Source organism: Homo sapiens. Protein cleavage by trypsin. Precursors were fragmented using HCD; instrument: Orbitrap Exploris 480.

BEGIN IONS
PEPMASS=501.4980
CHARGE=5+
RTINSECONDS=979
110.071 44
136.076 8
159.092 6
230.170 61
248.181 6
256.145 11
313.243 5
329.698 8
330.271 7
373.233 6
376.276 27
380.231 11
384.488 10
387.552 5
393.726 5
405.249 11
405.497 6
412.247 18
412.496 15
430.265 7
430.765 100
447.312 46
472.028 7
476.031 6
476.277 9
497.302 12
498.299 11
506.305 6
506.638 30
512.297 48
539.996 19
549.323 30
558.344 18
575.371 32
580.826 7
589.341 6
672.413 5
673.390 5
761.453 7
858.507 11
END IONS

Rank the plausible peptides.
1) [+229.1629]-K[+229.1629]GTDYHK[+229.1629]QPWQAK[+229.1629]: very high, 99%

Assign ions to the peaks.
110.071	immonium H
136.076	immonium Y
159.092	immonium W
230.170	whole tag
376.276	y1
387.552	b6^3
430.765	b4^2
447.312	y2
506.638	b7^3
512.297	b5^2
549.323	b8^3
558.344	y3-NH3
575.371	y3
580.826	b6^2
672.413	y7^2
761.453	y4
858.507	y5

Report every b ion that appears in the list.
b4, b5, b6, b7 and b8.